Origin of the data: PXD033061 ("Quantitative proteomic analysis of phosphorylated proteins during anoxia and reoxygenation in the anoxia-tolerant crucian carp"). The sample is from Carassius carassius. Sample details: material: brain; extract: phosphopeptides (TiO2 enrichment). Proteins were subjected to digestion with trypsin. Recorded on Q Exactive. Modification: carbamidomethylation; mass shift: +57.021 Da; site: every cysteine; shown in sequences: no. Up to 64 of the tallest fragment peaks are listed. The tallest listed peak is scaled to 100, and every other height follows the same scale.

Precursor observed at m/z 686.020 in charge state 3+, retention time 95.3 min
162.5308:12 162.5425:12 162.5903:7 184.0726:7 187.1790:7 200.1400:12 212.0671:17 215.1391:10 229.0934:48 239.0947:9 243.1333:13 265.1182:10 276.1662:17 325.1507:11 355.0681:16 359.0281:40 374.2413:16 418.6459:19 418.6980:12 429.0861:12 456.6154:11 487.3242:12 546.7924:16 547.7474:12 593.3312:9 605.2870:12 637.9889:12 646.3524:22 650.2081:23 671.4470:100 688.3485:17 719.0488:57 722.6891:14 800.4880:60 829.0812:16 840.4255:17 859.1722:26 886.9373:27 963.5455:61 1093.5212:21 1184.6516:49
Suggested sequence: NNIQHQTQEYEALLNLK
Match confidence: weak, 50%
Next best: NNIQHQTQEYEALLNIK [weak, 50%]
The I/L forms fit the peaks equally well.
Peak annotations (first sequence): 212.0671 is b2-NH3, 229.0934 is b2, 325.1507 is b3-NH3, 374.2413 is y3, 418.6980 is b7++, 487.3242 is y4, 546.7924 is y9++, 671.4470 is y6, 800.4880 is y7, 963.5455 is y8, 1093.5212 is b9